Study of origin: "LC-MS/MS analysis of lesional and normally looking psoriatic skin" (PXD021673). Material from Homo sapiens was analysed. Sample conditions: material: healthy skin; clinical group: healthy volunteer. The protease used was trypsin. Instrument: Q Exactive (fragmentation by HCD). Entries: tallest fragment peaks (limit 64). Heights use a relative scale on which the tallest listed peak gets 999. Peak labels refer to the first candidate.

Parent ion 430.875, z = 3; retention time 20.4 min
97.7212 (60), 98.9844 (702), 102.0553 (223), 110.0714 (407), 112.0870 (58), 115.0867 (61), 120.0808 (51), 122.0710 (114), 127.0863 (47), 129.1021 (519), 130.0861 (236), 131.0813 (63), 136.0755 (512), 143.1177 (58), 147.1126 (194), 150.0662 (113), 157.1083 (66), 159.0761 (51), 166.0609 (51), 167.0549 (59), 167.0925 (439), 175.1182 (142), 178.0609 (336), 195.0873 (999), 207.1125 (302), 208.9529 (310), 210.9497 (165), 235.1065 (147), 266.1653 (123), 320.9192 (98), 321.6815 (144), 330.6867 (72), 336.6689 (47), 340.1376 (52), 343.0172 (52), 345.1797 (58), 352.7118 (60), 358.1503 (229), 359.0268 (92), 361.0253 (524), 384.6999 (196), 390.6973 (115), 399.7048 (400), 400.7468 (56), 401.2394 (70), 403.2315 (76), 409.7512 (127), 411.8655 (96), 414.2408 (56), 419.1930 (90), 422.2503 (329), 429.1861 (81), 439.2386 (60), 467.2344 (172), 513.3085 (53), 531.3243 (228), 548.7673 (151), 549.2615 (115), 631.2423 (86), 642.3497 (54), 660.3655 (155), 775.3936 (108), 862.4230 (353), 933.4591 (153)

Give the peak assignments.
{"Imm-E": 102.0553, "Imm-H": 110.0714, "Imm-R-NH3": 112.0870, "y1-H2O": 129.1021, "y1-NH3": 130.0861, "int AS-CO": 131.0813, "Imm-Y": 136.0755, "y1": 147.1126, "int AS": 159.0761, "a2": 167.0925, "b2": 195.0873, "int YA-CO": 207.1125, "int YA": 235.1065, "y4(2+)": 266.1653, "y5-H2O(2+)": 321.6815, "y5(2+)": 330.6867, "b3-H2O": 340.1376, "b3": 358.1503, "y10(3+)": 411.8655, "y3-H2O": 414.2408, "b4": 429.1861, "y8(2+)": 467.2344, "y4-H2O": 513.3085, "y4": 531.3243, "y9(2+)": 548.7673, "b6": 631.2423, "y5-H2O": 642.3497, "y5": 660.3655, "y6": 775.3936, "y7": 862.4230, "y8": 933.4591}

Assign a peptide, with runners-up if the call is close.
GHYASDEVREK
Posterior probability: 99%
Other contenders: none in contention